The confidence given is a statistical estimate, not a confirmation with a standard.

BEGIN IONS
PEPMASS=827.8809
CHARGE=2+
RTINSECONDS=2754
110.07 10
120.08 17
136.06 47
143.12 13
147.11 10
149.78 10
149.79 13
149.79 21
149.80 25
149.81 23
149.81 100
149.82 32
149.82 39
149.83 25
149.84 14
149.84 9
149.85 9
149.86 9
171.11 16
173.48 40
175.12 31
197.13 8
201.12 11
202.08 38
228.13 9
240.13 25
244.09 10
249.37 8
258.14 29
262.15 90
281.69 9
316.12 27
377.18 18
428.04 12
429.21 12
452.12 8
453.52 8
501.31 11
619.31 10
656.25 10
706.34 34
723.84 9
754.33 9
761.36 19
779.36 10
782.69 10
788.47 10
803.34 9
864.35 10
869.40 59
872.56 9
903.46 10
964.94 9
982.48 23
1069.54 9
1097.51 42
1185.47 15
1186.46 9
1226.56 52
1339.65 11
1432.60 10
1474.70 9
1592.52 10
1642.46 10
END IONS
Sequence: SNNLEDIYSELN[Deamidated]SR - 99%
Mods: deamidation on N12; Chemical formula: C68H107N19O29; Precursor error: -0.6 ppm; Share of listed intensity explained: 36%; Backbone bonds with an ion: 11 of 13; Protein: Uncharacterized protein (K1I37_02080, T0CFM8); Residues the ladder does not order: S1-N2, E10-L11
What each peak is: 175.12 is y_1, 262.15 is y_2, 377.18 is y_3, 619.31 is y_5, 706.34 is y_6, 869.40 is y_7, 982.48 is y_8, 1097.51 is y_9, 1226.56 is y_10, 1339.65 is y_11, 202.08 is b_2, 316.12 is b_3, 429.21 is b_4, 656.25 is b_6-NH3

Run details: Derived from Alicyclobacillus acidoterrestris. Sample details: material: cells; medium: AAM medium. Proteolytic enzyme: trypsin. The fragmentation method was HCD, and the measurements were made on Q Exactive HF.